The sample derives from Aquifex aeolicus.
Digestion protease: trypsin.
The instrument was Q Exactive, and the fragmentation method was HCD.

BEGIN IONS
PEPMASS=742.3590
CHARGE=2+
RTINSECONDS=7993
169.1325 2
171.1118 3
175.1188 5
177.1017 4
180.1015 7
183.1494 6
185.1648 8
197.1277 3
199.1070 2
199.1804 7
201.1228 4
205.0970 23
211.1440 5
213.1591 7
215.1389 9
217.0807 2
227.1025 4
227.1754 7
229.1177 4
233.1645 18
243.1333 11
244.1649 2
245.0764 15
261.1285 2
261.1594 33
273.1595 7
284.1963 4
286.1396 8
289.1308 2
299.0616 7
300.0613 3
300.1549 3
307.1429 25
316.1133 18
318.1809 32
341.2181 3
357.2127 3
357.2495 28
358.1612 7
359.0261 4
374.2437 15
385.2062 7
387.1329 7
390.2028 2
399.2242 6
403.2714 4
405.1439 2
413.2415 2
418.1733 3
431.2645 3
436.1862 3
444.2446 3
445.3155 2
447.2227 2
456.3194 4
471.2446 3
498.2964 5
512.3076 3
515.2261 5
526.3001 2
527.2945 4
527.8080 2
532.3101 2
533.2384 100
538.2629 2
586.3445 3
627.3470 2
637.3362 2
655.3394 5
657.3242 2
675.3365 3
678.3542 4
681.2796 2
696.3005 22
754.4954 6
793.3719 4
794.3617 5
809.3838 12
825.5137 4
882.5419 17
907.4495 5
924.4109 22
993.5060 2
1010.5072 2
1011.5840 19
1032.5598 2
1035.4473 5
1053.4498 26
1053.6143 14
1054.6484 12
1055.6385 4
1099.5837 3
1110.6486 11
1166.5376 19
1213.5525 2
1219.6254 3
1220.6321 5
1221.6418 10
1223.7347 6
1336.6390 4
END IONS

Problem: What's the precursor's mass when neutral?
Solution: Neutral mass: 1482.703 Da; formula: (m/z − 1.00728) × 2.

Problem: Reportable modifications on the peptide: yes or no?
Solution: Yes, carbamidomethylation on C11.

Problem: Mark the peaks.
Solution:
y2	307.1429
y3	436.1862
y4	533.2384
y5	696.3005
y6	809.3838
y7	924.4109
y8	1053.4498
y9	1166.5376
y11	1336.6390
b2	205.0970
b3	318.1809
b4	431.2645
b6	675.3365
y2-H2O	289.1308
y3-H2O	418.1733
y4-H2O	515.2261
y8-H2O	1035.4473
b6-H2O	657.3242
a2	177.1017
a4	403.2714
int(GLL)	284.1963
int(LED)	358.1612
int(PEC(+57.02))	387.1329
int(GLLE)	413.2415
int(LLED)	471.2446

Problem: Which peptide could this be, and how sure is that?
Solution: FGLLEDLYPEC(+57.02)K
Est. probability: 99%
Lower-ranked matches: nothing close

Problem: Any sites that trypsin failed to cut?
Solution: None.

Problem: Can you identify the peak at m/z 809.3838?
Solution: Identity of m/z 809.3838: y6 - the last 6 residues (LYPECK), charge 1+.

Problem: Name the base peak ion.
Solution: m/z 533.2384 is assigned as y4, that is, the last 4 residues (PECK), charge 1+.